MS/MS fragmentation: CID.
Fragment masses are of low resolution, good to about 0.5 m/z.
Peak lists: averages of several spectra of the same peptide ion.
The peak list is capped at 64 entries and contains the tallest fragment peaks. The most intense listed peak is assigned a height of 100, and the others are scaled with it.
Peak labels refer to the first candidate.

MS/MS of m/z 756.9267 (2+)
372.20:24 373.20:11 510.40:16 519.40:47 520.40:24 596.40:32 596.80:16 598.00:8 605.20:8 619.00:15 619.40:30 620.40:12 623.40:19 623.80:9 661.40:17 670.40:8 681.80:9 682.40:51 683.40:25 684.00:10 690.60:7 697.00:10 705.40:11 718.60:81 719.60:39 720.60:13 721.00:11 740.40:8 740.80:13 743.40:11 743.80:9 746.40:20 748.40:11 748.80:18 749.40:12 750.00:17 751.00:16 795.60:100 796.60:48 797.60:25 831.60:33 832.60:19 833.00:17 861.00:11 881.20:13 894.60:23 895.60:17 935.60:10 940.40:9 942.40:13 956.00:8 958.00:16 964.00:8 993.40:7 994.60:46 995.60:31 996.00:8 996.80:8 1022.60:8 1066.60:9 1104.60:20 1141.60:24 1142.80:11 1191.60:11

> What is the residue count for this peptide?
The peptide is 13 residues long.

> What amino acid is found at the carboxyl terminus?
It is lysine (K).

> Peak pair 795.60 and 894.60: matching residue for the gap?
The step is 99.00; valine (V) has residue mass 99.07 and matches it.

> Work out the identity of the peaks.
y3 +PQK at 372.20 | y4 +F at 519.40 | y5 +Y at 682.40 | y6 +L at 795.60 | y7 +V at 894.60 | y9 +PL at 1104.60 | y10 +S at 1191.60 | y10++ at 596.40 | b6 at 619.40 | b7 +V at 718.60 | b8 +L at 831.60 | b9 +Y at 994.60 | b10 +F at 1141.60 | a7 at 690.60 | b6 M+1 at 620.40 | y5 M+1 at 683.40 | b7 M+1 at 719.60 | y6 M+1 at 796.60 | b8 M+1 at 832.60 | y7 M+1 at 895.60 | b9 M+1 at 995.60

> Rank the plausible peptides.
Q(pyro)PISPLVLYFPQK, 0.99